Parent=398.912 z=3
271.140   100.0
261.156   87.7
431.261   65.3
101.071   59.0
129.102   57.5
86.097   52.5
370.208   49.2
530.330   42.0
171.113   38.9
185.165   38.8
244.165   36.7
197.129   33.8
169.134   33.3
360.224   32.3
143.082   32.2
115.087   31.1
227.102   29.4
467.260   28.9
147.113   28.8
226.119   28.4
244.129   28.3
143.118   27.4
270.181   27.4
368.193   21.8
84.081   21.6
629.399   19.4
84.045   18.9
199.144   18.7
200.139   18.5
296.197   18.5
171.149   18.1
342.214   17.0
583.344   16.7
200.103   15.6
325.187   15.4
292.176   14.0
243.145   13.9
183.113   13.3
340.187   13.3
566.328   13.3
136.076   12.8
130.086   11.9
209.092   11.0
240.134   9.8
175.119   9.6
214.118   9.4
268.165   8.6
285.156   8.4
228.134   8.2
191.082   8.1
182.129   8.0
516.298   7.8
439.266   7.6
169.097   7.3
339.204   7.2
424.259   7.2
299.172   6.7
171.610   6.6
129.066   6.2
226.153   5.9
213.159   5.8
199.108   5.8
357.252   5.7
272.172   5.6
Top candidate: AAQVPVVVAVNK
Match probability: 0.99
Modifications: none | Formula: C54H95N15O15 | Intensity explained: 57% | Cleavages seen: 10 of 11 | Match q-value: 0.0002
Peak annotations: 84.045 = imm. Q-NH3; 84.081 = imm. K-NH3; 101.071 = imm. Q; 115.087 = a_2; 129.102 = y_1-H2O; 130.086 = y_1-NH3; 143.082 = b_2; 147.113 = y_1; 243.145 = a_3; 244.129 = y_2-NH3; 261.156 = y_2; 270.181 = internal VVA; 271.140 = b_3; 285.156 = internal AVN; 296.197 = internal VPV; 299.172 = internal AQV; 325.187 = internal QVP; 342.214 = y_3-H2O; 360.224 = y_3; 370.208 = b_4; 431.261 = y_4; 439.266 = a_5; 467.260 = b_5; 530.330 = y_5; 566.328 = b_6; 629.399 = y_6

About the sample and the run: Enzyme: trypsin. MS2 fragmentation method: HCD.